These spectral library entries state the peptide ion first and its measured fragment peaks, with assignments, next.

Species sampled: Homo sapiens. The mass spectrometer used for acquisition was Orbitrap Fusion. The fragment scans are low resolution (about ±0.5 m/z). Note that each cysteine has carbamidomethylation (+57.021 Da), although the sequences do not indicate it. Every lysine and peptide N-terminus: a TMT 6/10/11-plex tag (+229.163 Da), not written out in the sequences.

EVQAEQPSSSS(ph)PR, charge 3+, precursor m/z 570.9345
201.00 ... 7, 240.02 ... 5, 258.03 ... 6 = y(5)-H3PO4++
272.14 ... 8 = y(2), 293.68 ... 4, 329.13 ... 25 = b(4)++
350.24 ... 4 = y(7)-H3PO4++, 376.20 ... 3, 379.68 ... 4
381.00 ... 2, 385.05 ... 4, 390.14 ... 10 = y(7)-H2O++
393.69 ... 70 = b(5)++, 396.62 ... 2, 399.14 ... 74 = y(7)++
402.12 ... 5, 410.17 ... 2, 428.08 ... 3 = y(4)-H3PO4
439.07 ... 6 = y(3), 448.76 ... 5, 454.24 ... 12 = y(8)-H2O++
457.68 ... 28 = b(6)++, 458.34 ... 6, 463.12 ... 17 = y(8)++
501.62 ... 4, 503.10 ... 2, 505.39 ... 3
506.17 ... 6 = b(7)++, 510.02 ... 2, 512.74 ... 3
516.95 ... 2, 518.83 ... 6, 520.58 ... 2
521.84 ... 15, 526.21 ... 10 = y(4), 527.49 ... 3
545.63 ... 3, 546.48 ... 6, 549.68 ... 5 = b(8)++
553.24 ... 4, 554.61 ... 7, 558.94 ... 22
559.72 ... 3, 561.94 ... 4, 563.36 ... 2
564.79 ... 3, 584.29 ... 3, 586.25 ... 35 = b(3)
587.27 ... 2 = b(3) 13C, 613.13 ... 7 = y(5), 627.78 ... 3
640.22 ... 2 = b(4)-NH3, 657.29 ... 37 = b(4), 658.26 ... 3 = b(4) 13C
700.18 ... 6 = y(6), 779.24 ... 9 = y(7)-H2O, 786.34 ... 19 = b(5)
787.15 ... 2 = b(5) 13C, 797.20 ... 100 = y(7), 798.29 ... 7 = y(7) 13C
908.28 ... 4 = y(8)-NH3, 914.41 ... 45 = b(6), 915.42 ... 5 = b(6) 13C
925.29 ... 4 = y(8)
Posterior probability: 0.85
Competing matches: EVQAEQPSSS(ph)SPR (0.10)

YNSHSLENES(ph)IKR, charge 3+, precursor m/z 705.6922
230.12 ... 5, 323.25 ... 5 = y(3)++, 352.11 ... 5
357.80 ... 13, 366.19 ... 5 = b(4)++, 393.20 ... 5 = b(1)
400.70 ... 8 = b(5)-H2O++ or y(8)-H3PO4+++, 409.72 ... 12 = b(5)++, 422.22 ... 5 = y(5)-H3PO4++
457.28 ... 5, 470.51 ... 6, 479.31 ... 51 = a(2)
488.03 ... 4, 507.25 ... 6 = b(2), 530.71 ... 7 = b(7)++
543.76 ... 6 = y(7)-H3PO4++, 587.79 ... 5 = b(8)++, 594.23 ... 6 = b(3)
600.32 ... 4 = y(8)-H3PO4++, 614.94 ... 6, 620.70 ... 4
624.66 ... 5, 634.61 ... 6, 640.44 ... 5
643.68 ... 12, 645.98 ... 8, 647.04 ... 7
652.08 ... 10, 652.98 ... 12, 655.55 ... 5
656.87 ... 13, 657.59 ... 4, 658.64 ... 5
661.29 ... 28, 662.96 ... 13, 663.61 ... 11
667.15 ... 83, 678.98 ... 31, 681.17 ... 7
682.24 ... 5, 685.79 ... 11, 686.82 ... 6
693.98 ... 9, 696.55 ... 4, 703.43 ... 4 = a(4)
712.33 ... 7, 731.32 ... 9 = b(4), 755.83 ... 9 = y(11)-H3PO4++
804.34 ... 4, 812.93 ... 18 = y(12)-H3PO4++, 818.28 ... 4 = b(5)
894.43 ... 17, 912.64 ... 4, 913.53 ... 5 = b(6)-H2O
921.19 ... 4, 921.97 ... 23 = b(12)-H3PO4++, 922.98 ... 22
930.43 ... 42, 931.63 ... 100 = b(6), 945.98 ... 4
957.44 ... 5, 1060.46 ... 17 = b(7), 1303.51 ... 5 = b(9)
1372.46 ... 4
Posterior probability: 0.99